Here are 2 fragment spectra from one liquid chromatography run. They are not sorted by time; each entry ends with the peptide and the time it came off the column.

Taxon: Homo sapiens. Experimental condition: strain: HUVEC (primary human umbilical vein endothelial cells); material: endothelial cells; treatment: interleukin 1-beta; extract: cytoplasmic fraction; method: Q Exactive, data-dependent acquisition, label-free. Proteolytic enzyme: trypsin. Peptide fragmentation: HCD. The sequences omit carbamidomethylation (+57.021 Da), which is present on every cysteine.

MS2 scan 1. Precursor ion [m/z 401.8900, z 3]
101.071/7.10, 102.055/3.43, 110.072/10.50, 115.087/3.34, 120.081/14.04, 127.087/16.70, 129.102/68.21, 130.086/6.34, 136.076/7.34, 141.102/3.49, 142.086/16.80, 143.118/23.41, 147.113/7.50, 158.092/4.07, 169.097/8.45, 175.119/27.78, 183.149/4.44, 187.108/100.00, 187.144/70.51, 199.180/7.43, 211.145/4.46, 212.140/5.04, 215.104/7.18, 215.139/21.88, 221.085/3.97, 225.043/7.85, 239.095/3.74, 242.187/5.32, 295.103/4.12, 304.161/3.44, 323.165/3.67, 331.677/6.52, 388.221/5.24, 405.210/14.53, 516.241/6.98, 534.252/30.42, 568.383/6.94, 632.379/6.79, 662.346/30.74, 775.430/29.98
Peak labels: 102.055 (imm E), 158.092 (y1-NH3), 175.119 (y1), 187.108 (a2), 187.144 (int TL-CO), 215.104 (b2), 215.139 (int TL), 242.187 (int LK), 304.161 (y2), 323.165 (y5-NH3^2), 331.677 (y5^2), 388.221 (y6^2), 405.210 (y3), 516.241 (y4-H2O), 534.252 (y4), 662.346 (y5), 775.430 (y6)
Likeliest peptide: DVTLLKETER
Probability: 99%
RT (min): 34.5

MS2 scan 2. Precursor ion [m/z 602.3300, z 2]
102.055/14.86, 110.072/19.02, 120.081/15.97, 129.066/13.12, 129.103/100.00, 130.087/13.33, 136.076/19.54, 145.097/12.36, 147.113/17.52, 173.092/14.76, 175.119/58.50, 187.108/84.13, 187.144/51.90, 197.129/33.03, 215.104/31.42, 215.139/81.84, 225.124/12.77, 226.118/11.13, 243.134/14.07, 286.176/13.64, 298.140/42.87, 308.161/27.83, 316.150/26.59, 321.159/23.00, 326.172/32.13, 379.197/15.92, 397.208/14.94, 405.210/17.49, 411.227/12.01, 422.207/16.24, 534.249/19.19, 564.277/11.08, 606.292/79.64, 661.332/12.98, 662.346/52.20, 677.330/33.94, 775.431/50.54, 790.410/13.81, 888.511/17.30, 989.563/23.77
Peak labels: 102.055 (imm E), 175.119 (y1), 187.108 (a2), 215.104 (b2), 298.140 (b3-H2O), 316.150 (b3), 405.210 (y3), 411.227 (b4-H2O), 534.249 (y4), 662.346 (y5), 775.431 (y6), 888.511 (y7), 989.563 (y8)
Likeliest peptide: DVTLLKETER
Probability: 90%
RT (min): 34.6